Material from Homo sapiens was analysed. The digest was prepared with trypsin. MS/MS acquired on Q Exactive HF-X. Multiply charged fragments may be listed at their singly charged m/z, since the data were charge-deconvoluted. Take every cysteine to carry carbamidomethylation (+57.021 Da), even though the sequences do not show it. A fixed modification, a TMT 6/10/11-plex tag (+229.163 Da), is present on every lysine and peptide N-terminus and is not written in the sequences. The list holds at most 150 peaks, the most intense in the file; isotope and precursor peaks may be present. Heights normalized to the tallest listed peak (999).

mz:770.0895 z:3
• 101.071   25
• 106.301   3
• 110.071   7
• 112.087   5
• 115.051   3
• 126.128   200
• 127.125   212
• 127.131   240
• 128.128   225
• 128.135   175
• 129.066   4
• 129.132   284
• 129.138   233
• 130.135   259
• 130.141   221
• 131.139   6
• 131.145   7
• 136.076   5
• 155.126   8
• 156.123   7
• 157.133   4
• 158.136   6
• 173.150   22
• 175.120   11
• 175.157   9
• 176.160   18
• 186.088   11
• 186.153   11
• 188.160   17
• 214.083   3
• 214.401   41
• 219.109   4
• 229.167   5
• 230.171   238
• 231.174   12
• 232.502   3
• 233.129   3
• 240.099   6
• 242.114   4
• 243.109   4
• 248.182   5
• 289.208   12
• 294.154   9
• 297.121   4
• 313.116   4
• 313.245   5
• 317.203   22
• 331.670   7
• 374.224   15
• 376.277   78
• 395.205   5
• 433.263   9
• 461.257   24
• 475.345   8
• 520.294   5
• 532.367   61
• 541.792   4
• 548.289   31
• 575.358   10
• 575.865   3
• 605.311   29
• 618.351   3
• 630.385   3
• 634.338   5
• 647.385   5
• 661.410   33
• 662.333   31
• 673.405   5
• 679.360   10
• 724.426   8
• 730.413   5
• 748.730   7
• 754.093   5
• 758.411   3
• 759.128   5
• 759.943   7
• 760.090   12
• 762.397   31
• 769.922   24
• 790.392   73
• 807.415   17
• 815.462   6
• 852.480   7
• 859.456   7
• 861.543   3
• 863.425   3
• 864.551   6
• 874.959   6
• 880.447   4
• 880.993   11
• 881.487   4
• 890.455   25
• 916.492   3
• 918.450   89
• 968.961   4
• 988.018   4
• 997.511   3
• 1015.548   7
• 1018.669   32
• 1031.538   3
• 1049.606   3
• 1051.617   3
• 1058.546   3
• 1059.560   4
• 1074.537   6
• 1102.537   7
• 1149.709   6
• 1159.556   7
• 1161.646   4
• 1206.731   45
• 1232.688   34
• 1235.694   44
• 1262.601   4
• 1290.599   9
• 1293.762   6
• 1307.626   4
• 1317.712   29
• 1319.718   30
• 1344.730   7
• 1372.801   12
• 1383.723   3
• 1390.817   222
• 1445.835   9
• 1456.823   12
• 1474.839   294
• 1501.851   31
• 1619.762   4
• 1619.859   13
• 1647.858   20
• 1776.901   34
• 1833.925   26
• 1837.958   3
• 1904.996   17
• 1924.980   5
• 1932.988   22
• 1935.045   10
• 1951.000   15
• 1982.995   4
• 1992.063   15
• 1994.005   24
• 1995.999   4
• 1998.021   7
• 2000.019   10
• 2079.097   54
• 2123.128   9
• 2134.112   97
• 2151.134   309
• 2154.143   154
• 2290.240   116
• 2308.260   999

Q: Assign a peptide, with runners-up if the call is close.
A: SGSSGGQQPSGMKEGVK 0.99

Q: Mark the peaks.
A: 376.28 (y(1)), 475.35 (y(2)), 532.37 (y(3)), 661.41 (y(4)), 1018.67 (y(5)), 1149.71 (y(6)), 575.36 (y(6) 2+), 1206.73 (y(7)), 1293.76 (y(8)), 647.39 (y(8) 2+), 1390.82 (y(9)), 759.94 (y(10) 2+), 852.48 (y(12) 2+), 880.99 (y(13) 2+), 1935.05 (y(15)), 1992.06 (y(16)), 317.20 (b(1)), 374.22 (b(2)), 461.26 (b(3)), 548.29 (b(4)), 605.31 (b(5)), 662.33 (b(6)), 790.39 (b(7)), 918.45 (b(8)), 1102.54 (b(10)), 1159.56 (b(11)), 1290.60 (b(12)), 1647.86 (b(13)), 1776.90 (b(14)), 1833.93 (b(15)), 1932.99 (b(16)), 1372.80 (y(9)-H2O), 1501.85 (y(10)-NH3), 815.46 (y(11)-NH3 2+), 988.02 (y(16)-NH3 2+), 880.45 (b(14)-NH3 2+), 289.21 (a(1)), 433.26 (a(3)), 520.29 (a(4)), 634.34 (a(6)), 762.40 (a(7)), 890.46 (a(8)), 1074.54 (a(10)), 1262.60 (a(12)), 1619.86 (a(13)), 1905.00 (a(16)), 2308.26 (parent), 242.11 (internal-PSG), 243.11 (internal-GGQ), 618.35 (internal-MKE), 730.41 (internal-PSGMK), 859.46 (internal-PSGMKE), 101.07 (Q immonium), 230.17 (tag ion), 126.13 (tag reporter), 127.13 (tag reporter), 127.13 (tag reporter), 128.13 (tag reporter), 128.14 (tag reporter), 129.13 (tag reporter), 129.14 (tag reporter), 130.14 (tag reporter), 130.14 (tag reporter), 131.14 (tag reporter), 131.15 (tag reporter), 231.17 (tag ion isotope), 881.49 (y(13) 2+ isotope)